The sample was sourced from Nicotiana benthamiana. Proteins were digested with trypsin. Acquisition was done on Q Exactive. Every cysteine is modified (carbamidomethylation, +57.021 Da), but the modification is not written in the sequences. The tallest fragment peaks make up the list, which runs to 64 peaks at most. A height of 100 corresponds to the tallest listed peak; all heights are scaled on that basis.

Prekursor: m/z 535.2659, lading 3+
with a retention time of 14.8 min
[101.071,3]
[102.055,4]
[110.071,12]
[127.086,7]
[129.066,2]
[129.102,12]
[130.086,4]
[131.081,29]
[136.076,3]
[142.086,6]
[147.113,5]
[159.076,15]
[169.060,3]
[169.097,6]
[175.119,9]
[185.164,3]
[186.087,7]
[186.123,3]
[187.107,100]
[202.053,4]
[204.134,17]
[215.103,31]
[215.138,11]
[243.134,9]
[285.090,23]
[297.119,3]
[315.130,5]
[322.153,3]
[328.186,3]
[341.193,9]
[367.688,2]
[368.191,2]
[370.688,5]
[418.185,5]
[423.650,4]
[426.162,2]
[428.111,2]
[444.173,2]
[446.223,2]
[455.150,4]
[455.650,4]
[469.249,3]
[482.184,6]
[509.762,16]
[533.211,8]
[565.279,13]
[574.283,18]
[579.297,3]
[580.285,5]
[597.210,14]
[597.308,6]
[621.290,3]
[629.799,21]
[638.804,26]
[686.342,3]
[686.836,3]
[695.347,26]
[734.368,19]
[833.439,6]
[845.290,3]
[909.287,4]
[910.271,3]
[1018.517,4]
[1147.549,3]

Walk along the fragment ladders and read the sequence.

With m/z 535.2659 and charge 3+, the precursor has a neutral mass of 1602.776 Da.

y series, C-terminal residue first, counted from water plus a proton (19.018):
y1 147.113: +128.095 = K
y2 204.134: +57.021 = G
y3 341.193: +137.059 = H
y4 469.249: +128.056 = Q
y5 597.308: +128.059 = Q
y6 734.368: +137.060 = H
y7 833.439: +99.071 = V
y9 1018.517: +185.078 = a gap consistent with A + N, or G + Q
y10 1147.549: +129.032 = E
MH+ minus the last y ion: 456.23 = residues not identified by this step

b series, read from the N-terminus, starting from a proton (1.007):
b2 215.103: +214.096 = a gap consistent with D + V
b3 328.186: +113.083 = L/I

b 328.186 plus y 1147.549 differs from the neutral mass plus two protons by 129.06 = E

These steps get as far as <gap 214.096>LEE<gap 185.078>VHQQHGK, leaving the gaps open. Read L as L or I.

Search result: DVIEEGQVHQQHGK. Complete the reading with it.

The gap of 214.096 is DV, calculated 214.095.
The gap of 185.078 is GQ, calculated 185.080.
Calculated mass 1602.775 Da; observed 1602.776 Da.

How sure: almost certain
Interpreted peaks: 187.107 a2 | 215.103 b2 | 695.347 y12^2 | 638.804 y11^2 | 629.799 y11-18^2 | 734.368 y6 | 574.283 y10^2 | 204.134 y2 | 509.762 y9^2 | 565.279 y10-18^2 | 129.102 y1-18 | 110.071 immonium H | 215.138 internal-IE-28 | 243.134 internal-IE | 341.193 y3 | 186.087 internal-GQ | 597.308 y5 | 833.439 y7 | 315.130 internal-EGQ | 147.113 y1 | 580.285 y5-17 | 130.086 y1-17 | 1018.517 y9 | 102.055 immonium E | 469.249 y4 | 101.071 immonium Q | 186.123 y2-18 | 686.836 y12-17^2 | 297.119 internal-EGQ-18 | 328.186 b3 | 1147.549 y10 | 686.342 y12-18^2 | 367.688 y6^2 | 444.173 internal-EEGQ